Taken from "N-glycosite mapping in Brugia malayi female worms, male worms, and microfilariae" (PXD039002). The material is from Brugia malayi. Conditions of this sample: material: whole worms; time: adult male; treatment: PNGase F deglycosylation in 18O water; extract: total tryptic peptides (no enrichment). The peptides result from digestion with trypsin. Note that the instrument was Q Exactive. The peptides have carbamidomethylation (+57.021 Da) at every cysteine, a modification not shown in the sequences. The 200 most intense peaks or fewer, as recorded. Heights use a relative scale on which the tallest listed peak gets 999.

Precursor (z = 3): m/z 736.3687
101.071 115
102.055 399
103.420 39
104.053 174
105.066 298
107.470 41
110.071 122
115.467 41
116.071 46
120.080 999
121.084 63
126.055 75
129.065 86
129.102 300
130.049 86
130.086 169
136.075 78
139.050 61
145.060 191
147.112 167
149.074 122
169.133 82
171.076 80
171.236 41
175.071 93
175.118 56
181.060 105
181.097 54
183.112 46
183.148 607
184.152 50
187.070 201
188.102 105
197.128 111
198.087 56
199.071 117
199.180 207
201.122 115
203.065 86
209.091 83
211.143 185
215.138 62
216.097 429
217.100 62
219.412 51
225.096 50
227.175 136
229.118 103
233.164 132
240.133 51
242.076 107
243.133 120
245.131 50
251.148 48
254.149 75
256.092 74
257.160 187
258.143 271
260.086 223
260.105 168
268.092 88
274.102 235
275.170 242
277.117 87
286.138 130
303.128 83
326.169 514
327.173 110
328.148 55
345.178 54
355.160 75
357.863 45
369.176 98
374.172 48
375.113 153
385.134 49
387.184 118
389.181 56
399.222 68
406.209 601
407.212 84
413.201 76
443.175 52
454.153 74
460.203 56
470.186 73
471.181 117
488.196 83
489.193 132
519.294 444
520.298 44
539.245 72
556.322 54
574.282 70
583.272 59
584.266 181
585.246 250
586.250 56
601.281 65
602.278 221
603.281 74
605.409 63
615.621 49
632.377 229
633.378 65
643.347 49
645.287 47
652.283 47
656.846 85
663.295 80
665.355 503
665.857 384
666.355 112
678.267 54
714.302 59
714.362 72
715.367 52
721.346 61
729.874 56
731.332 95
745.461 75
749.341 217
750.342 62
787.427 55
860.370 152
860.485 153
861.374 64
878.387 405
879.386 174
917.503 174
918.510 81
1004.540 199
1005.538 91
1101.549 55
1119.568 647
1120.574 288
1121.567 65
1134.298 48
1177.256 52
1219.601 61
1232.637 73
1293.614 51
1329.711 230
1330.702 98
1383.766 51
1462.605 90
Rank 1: SQSGELFEPIDSGDLLIMQK (confidence 99%)
Elemental formula: C96H155N23O34S
Error: +0.7 ppm
Bonds covered: 17 of 19
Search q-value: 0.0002
Stretches of unproven order: S1-Q2, G4-E5
Peak labels: imm(Q) = 101.071 | imm(E) = 102.055 | imm(M) = 104.053 | imm(F) = 120.080 | imm(F) iso1 = 121.084 | y1-H2O = 129.102 | y1-NH3 = 130.086 | internal SG = 145.060 | y1 = 147.112 | internal DS-CO = 175.071 | internal PI-CO = 183.148 | internal PI-CO iso1 = 184.152 | internal GE = 187.070 | a2 = 188.102 | b2-H2O = 198.087 | b2-NH3 = 199.071 | internal LL-CO = 199.180 | internal ID-CO = 201.122 | internal DS = 203.065 | internal PI = 211.143 | internal EL-CO = 215.138 | b2 = 216.097 | b2 iso1 = 217.100 | internal LL = 227.175 | internal ID = 229.118 | internal DSG-H2O = 242.076 | internal EL = 243.133 | internal IM = 245.131 | internal SGE-H2O = 256.092 | y2-H2O = 257.160 | y2-NH3 = 258.143 | internal DSG = 260.086 | internal MQ = 260.105 | internal SGE = 274.102 | y2 = 275.170 | internal FE = 277.117 | internal GDL = 286.138 | b3 = 303.128 | internal PID = 326.169 | internal PID iso1 = 327.173 | internal FEP = 374.172 | internal DSGD = 375.113 | internal SGEL = 387.184 | y3-NH3 = 389.181 | internal GDLL = 399.222 | y3 = 406.209 | y3 iso1 = 407.212 | internal PIDS = 413.201 | b5-H2O = 471.181 | b5 = 489.193 | y4 = 519.294 | y4 iso1 = 520.298 | a6 = 574.282 | b6-H2O = 584.266 | b6-NH3 = 585.246 | b6-NH3 iso1 = 586.250 | b6 = 602.278 | b6 iso1 = 603.281 | y5 = 632.377 | y5 iso1 = 633.378 | y12-NH3++ = 656.846 | y12++ = 665.355 | y12++ iso1 = 665.857 | y12++ iso2 = 666.355 | a7 = 721.346 | y13++ = 729.874 | b7-H2O = 731.332 | y6 = 745.461 | b7 = 749.341 | b7 iso1 = 750.342 | b8-H2O = 860.370 | y7 = 860.485 | b8-H2O iso1 = 861.374 | b8 = 878.387 | b8 iso1 = 879.386 | y8 = 917.503 | y8 iso1 = 918.510 | y9 = 1004.540 | y9 iso1 = 1005.538 | y10-H2O = 1101.549 | y10 = 1119.568 | y10 iso1 = 1120.574 | y11 = 1232.637 | y12 = 1329.711